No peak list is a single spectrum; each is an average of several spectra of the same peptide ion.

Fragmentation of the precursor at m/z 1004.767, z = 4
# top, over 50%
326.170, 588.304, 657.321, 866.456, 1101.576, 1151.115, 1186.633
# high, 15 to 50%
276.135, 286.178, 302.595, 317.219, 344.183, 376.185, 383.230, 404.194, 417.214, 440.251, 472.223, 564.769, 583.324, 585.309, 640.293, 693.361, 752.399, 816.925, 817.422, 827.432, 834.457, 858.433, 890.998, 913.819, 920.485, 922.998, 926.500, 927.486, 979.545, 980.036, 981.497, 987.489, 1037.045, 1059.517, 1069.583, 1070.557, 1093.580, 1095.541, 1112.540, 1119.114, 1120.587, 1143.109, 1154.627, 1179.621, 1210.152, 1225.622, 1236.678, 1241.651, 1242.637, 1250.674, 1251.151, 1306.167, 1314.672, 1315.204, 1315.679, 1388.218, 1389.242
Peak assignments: internal FQ at 276.14, b3 at 286.18, y3 at 317.22, internal FQQ at 404.19, internal PNLM[Oxidation] at 472.22, internal PNLM[Oxidation]I at 585.31, b6-NH3 at 640.29, b6 at 657.32, y6 at 693.36, y14 2+ at 752.40, y15 2+ at 816.93, y15 2+ 13C at 817.42, y16-CH4SO 2+ at 834.46, y16 2+ at 866.46, y17-CH4SO 2+ at 891.00, y9 at 920.49, y17 2+ at 923.00, y18 2+ at 979.55, y18 2+ 13C at 980.04, b9 at 981.50, y19 2+ at 1037.05, y20-CH4SO 2+ at 1069.58, y20 2+ at 1101.58, y21-CH4SO 2+ at 1119.11, y30 3+ at 1120.59, y21 2+ at 1151.12, y22-CH4SO 2+ at 1154.63, y22 2+ at 1186.63, y23 2+ at 1250.67, y24-NH3 2+ at 1306.17, y24 2+ at 1314.67, y25 2+ at 1388.22
Call: TALENQPNLM[Oxidation]IFQQAVEDLIVENDRVVGAVTQM[Oxidation]GLK (99%)
Modified residues: oxidation on M10 and oxidation on M33; Elemental formula: C173H287N47O58S2; Calculated mass: 4015.0395 Da; Matched intensity: 55%; Protein match: tRNA uridine 5-carboxymethylaminomethyl modification enzyme MnmG (mnmG, P0A6U3); Position in protein: 110-145; Protein's organism: Escherichia coli; Order not shown by the fragments: T1-L3, E4-Q6, P7-L9, M10-I11, N23-V27, G28-V30, T31-M33, G34-K36

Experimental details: The specimen is from Escherichia coli. The spectra were recorded with HCD fragmentation.